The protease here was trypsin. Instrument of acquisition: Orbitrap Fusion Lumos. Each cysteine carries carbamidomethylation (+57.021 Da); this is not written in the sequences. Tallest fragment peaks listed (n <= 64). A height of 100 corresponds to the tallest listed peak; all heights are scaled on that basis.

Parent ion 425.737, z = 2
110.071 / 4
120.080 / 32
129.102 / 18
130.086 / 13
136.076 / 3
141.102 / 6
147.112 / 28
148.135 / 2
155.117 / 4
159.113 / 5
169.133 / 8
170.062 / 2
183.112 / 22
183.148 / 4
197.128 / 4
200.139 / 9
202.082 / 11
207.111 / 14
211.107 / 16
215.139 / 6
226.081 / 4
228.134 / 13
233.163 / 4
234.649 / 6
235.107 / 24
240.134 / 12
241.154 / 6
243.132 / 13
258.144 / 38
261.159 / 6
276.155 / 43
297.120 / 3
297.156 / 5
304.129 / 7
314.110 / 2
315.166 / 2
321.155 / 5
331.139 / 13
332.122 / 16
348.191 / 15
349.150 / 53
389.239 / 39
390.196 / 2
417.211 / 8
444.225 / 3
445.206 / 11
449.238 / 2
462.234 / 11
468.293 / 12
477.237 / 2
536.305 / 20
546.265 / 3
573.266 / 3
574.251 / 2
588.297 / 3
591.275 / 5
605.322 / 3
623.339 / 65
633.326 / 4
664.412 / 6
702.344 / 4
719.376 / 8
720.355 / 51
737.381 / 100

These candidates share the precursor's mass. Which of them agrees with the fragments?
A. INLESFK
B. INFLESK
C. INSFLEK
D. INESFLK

C

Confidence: near certain
Assigned peaks:
| m/z | ion |
|---|---|
| 147.112 | y1 +K |
| 276.155 | y2 +E |
| 389.239 | y3 +L |
| 536.305 | y4 +F |
| 623.339 | y5 +S |
| 737.381 | y6 +N |
| 228.134 | b2 +IN |
| 315.166 | b3 +S |
| 462.234 | b4 +F |
| 129.102 | y1-H2O |
| 130.086 | y1-NH3 |
| 258.144 | y2-H2O |
| 719.376 | y6-H2O |
| 720.355 | y6-NH3 |
| 211.107 | b2-NH3 |
| 297.156 | b3-H2O |
| 444.225 | b4-H2O |
| 445.206 | b4-NH3 |
| 200.139 | a2 |
| 202.082 | int. NS |
| 207.111 | int. SF-CO |
| 215.139 | int. LE-CO |
| 233.163 | int. FL-CO |
| 235.107 | int. SF |
| 243.132 | int. LE |
| 261.159 | int. FL |
| 331.139 | int. NSF-H2O |
| 348.191 | int. SFL |
| 349.150 | int. NSF |
| 477.237 | int. SFLE |
| 120.080 | Imm-F |